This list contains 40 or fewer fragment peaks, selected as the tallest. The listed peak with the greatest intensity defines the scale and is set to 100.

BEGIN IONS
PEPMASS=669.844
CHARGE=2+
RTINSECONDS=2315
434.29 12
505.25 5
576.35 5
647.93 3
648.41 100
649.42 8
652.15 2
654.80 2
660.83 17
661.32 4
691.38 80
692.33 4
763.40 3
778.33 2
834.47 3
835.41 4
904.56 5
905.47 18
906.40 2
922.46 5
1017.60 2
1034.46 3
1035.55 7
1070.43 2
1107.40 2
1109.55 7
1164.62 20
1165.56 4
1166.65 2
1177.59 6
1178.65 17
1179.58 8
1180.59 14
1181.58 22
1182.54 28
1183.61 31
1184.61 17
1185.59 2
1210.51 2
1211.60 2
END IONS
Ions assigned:
y6 648.41
y7 +D 763.40
y8 +A 834.47
y9 +A 905.47
b1 +[+304.2071]-E 434.29
b2 +A 505.25
b3 +A 576.35
b4 +D 691.38
b5 +S 778.33
b6 +G 835.41
b7 +S 922.46
b8 +L 1035.55
b9 +E 1164.62
b7-H2O 904.56
b8-H2O 1017.60
p-H2O^2+ 660.83
y6 iso1 649.42
b4 iso1 692.33
y9 iso1 906.40
b9 iso1 1165.56
Best hit: [+304.2071]-EAADSGSLER
Estimated probability: 0.99
Mods: a TMTpro tag on the N-terminus
Calculated monoisotopic mass: 1337.6748 Da
Share of listed intensity explained: 64%
Protein's organism: Streptomyces formicae
Precursor neutral mass: 1337.673 Da
Stretches of unproven order: none

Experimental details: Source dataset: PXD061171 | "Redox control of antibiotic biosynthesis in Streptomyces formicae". The biological material was derived from Streptomyces formicae. Conditions of this sample: material: whole-cell biomass; medium: SFM agar; time: 5 days growth. The protease here was trypsin. Mass spectrometer Orbitrap Eclipse, fragmentation CID. Expect fragment mass errors of up to 0.5 m/z.